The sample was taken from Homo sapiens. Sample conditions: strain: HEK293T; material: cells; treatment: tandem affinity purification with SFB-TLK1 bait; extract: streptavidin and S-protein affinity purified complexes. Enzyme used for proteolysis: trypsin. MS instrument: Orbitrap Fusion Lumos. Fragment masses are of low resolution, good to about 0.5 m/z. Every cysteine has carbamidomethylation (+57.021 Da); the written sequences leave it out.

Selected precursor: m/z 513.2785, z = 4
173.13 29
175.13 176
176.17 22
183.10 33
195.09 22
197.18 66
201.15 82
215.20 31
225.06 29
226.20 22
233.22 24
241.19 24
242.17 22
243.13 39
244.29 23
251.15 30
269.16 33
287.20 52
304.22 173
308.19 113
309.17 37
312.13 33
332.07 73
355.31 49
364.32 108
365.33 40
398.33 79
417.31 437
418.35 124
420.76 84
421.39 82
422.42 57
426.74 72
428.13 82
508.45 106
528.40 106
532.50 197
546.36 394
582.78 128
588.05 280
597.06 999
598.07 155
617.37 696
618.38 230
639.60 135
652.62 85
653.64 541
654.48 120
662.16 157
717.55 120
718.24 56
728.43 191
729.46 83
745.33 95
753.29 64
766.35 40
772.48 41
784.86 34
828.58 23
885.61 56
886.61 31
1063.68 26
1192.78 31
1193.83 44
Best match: not identified
Observed mass: 2049.085 Da